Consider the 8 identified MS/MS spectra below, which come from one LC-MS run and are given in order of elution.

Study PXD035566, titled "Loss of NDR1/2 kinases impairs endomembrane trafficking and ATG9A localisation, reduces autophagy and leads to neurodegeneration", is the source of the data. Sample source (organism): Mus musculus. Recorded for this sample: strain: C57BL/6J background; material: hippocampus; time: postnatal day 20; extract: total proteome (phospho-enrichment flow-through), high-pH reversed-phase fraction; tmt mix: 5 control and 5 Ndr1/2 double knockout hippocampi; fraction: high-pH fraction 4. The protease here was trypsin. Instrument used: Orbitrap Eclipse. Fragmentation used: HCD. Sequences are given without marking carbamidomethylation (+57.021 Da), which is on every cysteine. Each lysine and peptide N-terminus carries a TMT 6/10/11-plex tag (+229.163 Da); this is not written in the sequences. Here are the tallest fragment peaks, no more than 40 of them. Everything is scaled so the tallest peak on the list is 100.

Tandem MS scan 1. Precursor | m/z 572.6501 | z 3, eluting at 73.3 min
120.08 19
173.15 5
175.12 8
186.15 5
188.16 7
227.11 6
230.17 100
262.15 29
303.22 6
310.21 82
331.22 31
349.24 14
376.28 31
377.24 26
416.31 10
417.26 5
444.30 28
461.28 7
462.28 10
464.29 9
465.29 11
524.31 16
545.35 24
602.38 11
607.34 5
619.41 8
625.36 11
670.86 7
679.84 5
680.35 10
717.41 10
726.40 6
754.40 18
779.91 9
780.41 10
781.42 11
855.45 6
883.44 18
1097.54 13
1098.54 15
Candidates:
1) FFTEEVDSRK, 99%
Assigned peaks: 120.08 [imm F]; 230.17 [tag ion]; 310.21 [y3 2+]; 349.24 [a1]; 376.28 [y1]; 377.24 [b1]; 417.26 [y5 2+]; 524.31 [b2]; 602.38 [y3-NH3]; 607.34 [b3-H2O]; 619.41 [y3]; 625.36 [b3]; 717.41 [y4-NH3]; 726.40 [a4]; 754.40 [b4]; 855.45 [a5]; 883.44 [b5]; 1097.54 [b7]; 1098.54 [b7 isotope]

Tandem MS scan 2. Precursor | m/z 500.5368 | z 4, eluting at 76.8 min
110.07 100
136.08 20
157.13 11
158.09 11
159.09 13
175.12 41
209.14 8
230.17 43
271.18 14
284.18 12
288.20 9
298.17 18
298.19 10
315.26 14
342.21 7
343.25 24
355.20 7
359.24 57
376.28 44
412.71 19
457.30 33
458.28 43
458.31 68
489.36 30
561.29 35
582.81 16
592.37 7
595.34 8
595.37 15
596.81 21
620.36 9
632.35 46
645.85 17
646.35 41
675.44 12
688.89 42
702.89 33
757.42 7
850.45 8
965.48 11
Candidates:
1) INYTEDRAVLHVALR, 99%
Assigned peaks: 110.07 [imm H]; 136.08 [imm Y]; 158.09 [y1-NH3]; 175.12 [y1]; 230.17 [tag ion]; 271.18 [y2-NH3]; 288.20 [y2]; 298.19 [y5 2+]; 315.26 [a1]; 342.21 [y3-NH3]; 343.25 [b1]; 359.24 [y3]; 457.30 [b2]; 458.31 [y4]; 561.29 [b7 2+]; 592.37 [a3]; 595.37 [y5]; 596.81 [b8 2+]; 620.36 [b3]; 646.35 [b9 2+]; 702.89 [b10 2+]; 850.45 [b5]; 965.48 [b6]

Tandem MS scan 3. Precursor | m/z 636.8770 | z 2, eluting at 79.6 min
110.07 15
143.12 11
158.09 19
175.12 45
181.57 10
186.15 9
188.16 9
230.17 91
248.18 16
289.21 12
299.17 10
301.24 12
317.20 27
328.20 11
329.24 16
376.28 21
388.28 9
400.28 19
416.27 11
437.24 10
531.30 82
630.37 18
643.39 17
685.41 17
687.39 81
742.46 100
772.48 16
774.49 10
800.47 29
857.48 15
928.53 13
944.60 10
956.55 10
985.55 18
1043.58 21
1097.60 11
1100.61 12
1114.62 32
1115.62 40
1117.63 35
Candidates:
1) SVDVGLQGLR, 99%
Assigned peaks: 158.09 [y1-NH3]; 175.12 [y1]; 230.17 [tag ion]; 289.21 [a1]; 299.17 [internal GLQ]; 317.20 [b1]; 328.20 [y3-NH3]; 388.28 [a2]; 416.27 [b2]; 531.30 [b3]; 630.37 [b4]; 643.39 [y6]; 687.39 [b5]; 742.46 [y7]; 772.48 [a6]; 800.47 [b6]; 857.48 [y8]; 928.53 [b7]; 956.55 [y9]; 985.55 [b8]

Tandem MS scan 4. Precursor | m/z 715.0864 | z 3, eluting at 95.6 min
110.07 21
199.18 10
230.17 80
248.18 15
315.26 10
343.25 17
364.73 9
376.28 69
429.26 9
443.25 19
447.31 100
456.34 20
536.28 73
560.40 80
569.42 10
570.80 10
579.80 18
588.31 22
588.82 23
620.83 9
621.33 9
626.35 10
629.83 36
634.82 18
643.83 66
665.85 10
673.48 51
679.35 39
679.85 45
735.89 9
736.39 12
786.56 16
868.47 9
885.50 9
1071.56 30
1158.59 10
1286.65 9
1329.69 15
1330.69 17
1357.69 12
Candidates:
1) REQLEADSQALLLAK, 99%
Assigned peaks: 230.17 [tag ion]; 376.28 [y1]; 443.25 [b5 2+]; 447.31 [y2]; 536.28 [b7 2+]; 560.40 [y3]; 570.80 [b8-H2O 2+]; 579.80 [b8 2+]; 626.35 [b3-NH3]; 634.82 [b9-H2O 2+]; 643.83 [b9 2+]; 673.48 [y4]; 679.35 [b10 2+]; 679.85 [b10 2+ isotope]; 735.89 [b11 2+]; 736.39 [b11 2+ isotope]; 786.56 [y5]; 868.47 [b5-NH3]; 885.50 [b5]; 1071.56 [b7]; 1158.59 [b8]; 1286.65 [b9]; 1329.69 [a10]; 1330.69 [a10 isotope]; 1357.69 [b10]

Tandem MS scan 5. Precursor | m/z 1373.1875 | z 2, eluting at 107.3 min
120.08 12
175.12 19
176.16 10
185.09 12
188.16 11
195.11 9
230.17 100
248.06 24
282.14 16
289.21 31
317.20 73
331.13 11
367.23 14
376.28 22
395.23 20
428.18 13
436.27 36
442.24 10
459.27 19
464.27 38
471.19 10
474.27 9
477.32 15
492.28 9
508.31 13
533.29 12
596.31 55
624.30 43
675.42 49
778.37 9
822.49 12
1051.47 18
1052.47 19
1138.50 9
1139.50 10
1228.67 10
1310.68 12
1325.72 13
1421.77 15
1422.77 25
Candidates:
1) SFCPGGTDSVSPPPSIITQENLGR, 90%
Assigned peaks: 120.08 [imm F]; 175.12 [y1]; 185.09 [internal SP]; 195.11 [internal PP]; 230.17 [tag ion]; 282.14 [internal SPP]; 289.21 [a1]; 317.20 [b1]; 395.23 [internal PPSI]; 428.18 [internal PGGTD]; 436.27 [a2]; 442.24 [y4-NH3]; 459.27 [y4]; 464.27 [b2]; 492.28 [internal PPPSI]; 508.31 [internal PPSII]; 596.31 [a3]; 624.30 [b3]; 778.37 [b5]; 1051.47 [b8]; 1052.47 [b8 isotope]; 1138.50 [b9]; 1139.50 [b9 isotope]; 1421.77 [y13]; 1422.77 [y13 isotope]

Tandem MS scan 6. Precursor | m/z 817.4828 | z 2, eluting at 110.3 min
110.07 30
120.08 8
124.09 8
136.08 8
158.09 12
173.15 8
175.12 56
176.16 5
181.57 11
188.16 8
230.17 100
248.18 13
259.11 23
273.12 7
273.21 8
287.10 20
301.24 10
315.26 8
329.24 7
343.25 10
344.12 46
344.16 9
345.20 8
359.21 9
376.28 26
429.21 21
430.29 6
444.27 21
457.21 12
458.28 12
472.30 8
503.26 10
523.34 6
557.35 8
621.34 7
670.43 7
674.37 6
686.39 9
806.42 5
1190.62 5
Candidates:
1) EVLDIAAGM(+15.99)IK, 90%
Assigned peaks: 230.17 [tag ion]; 359.21 [b1]; 376.28 [y1]; 430.29 [a2]; 458.28 [b2]; 686.39 [b4]

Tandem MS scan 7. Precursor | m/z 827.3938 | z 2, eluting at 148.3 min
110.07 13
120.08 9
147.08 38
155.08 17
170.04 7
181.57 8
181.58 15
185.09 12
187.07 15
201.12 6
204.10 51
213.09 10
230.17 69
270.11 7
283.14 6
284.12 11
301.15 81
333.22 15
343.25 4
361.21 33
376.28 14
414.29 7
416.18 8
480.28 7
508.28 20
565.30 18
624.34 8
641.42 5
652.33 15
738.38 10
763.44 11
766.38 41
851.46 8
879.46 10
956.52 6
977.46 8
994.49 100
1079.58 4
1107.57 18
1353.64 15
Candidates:
1) MFGSNLDLMDPGQ, 99%
Assigned peaks: 120.08 [imm F]; 147.08 [y1]; 155.08 [internal PG]; 185.09 [internal DP-CO]; 187.07 [y2-NH3]; 204.10 [y2]; 213.09 [internal DP]; 230.17 [tag ion]; 270.11 [internal DPG]; 283.14 [y3-H2O]; 284.12 [y3-NH3]; 301.15 [y3]; 333.22 [a1]; 361.21 [b1]; 416.18 [y4]; 480.28 [a2]; 508.28 [b2]; 565.30 [b3]; 624.34 [a4]; 652.33 [b4]; 738.38 [a5]; 766.38 [b5]; 851.46 [a6]; 879.46 [b6]; 977.46 [b7-NH3]; 994.49 [b7]; 1079.58 [a8]; 1107.57 [b8]; 1353.64 [b10]

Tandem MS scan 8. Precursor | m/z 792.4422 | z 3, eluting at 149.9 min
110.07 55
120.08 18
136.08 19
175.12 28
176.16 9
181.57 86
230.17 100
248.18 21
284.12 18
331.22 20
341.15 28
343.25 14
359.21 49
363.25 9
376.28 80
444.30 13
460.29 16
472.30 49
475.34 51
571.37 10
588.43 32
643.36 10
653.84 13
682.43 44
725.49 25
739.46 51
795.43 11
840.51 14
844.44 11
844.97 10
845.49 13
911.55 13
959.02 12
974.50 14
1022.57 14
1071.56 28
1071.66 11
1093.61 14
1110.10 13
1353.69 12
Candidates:
1) ELVGEYGRGDLIGVVEALTR, 90%
Assigned peaks: 136.08 [imm Y]; 175.12 [y1]; 230.17 [tag ion]; 331.22 [a1]; 359.21 [b1]; 444.30 [a2]; 460.29 [y4]; 472.30 [b2]; 571.37 [b3]
Apparently also in the isolation window: ELPLGPADAMELADHLVK, 3+, precursor 793.11. Ions: 376.28 [y1]; 475.34 [y2]; 588.43 [y3]; 682.43 [b4]; 725.49 [y4]; 739.46 [b5]; 840.51 [y5]; 911.55 [y6]; 1022.57 [b8]; 1093.61 [b9]; 1353.69 [b11]